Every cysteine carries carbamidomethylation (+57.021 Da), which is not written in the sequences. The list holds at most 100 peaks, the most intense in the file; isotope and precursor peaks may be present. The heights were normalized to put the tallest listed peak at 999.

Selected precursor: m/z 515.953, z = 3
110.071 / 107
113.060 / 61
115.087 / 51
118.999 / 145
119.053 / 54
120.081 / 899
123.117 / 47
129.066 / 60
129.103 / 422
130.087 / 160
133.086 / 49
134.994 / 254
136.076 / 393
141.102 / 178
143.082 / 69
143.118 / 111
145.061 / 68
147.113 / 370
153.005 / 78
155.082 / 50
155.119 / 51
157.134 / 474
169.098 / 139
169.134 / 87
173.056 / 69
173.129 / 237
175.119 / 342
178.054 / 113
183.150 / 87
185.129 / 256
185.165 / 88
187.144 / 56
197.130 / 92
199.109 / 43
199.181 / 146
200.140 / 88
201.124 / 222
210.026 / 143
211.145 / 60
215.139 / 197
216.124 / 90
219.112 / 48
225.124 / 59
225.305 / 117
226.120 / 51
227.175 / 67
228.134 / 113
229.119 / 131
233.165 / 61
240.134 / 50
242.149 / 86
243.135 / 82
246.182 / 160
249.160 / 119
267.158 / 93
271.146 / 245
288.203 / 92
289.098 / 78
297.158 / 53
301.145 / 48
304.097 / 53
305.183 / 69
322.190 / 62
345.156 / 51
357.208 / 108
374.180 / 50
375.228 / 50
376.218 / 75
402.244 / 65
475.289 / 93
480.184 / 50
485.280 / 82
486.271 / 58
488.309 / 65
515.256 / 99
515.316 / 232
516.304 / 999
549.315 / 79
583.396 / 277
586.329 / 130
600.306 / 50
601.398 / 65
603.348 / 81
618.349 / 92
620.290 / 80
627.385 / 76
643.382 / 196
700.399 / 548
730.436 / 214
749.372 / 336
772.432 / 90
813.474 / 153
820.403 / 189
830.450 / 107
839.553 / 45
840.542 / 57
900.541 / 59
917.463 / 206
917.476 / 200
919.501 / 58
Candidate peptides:
1. AIFAGCIIGPAVASAK	very high, 99%
Modifications: only the fixed ones; Source protein: 1,3-beta-glucan synthase component FKS1 (FKS1, P38631); Specificity: one end was not made by the enzyme; Residues whose order the peaks leave open: A1-I2, F3-C6, P10-A11, S14-A15
Annotation: 120.08 is imm(F), 700.40 is y8, 157.13 is a2, 129.10 is y1-H2O, 147.11 is y1, 185.13 is b2, 201.12 is y2-NH3, 643.38 is y7, 130.09 is y1-NH3, 813.47 is y9, 475.29 is y5, 200.14 is y2-H2O, 242.15 is int(AVA), 620.29 is b6, 289.10 is int(AGC), 376.22 is y4, 305.18 is y3, 322.19 is y7++, 226.12 is int(GPA)

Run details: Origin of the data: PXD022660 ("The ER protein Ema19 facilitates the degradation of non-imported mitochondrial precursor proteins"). Species in the dataset: Chlamydomonas reinhardtii and Saccharomyces cerevisiae. Conditions of this sample: material: cell lysate; medium: full medium with 2% glucose; extract: GFP-Trap co-immunoprecipitation, on-bead tryptic digest. Cleaved with trypsin. Analysis was carried out on Q Exactive HF. Charge deconvolution was applied to those fragments whose charge was readable.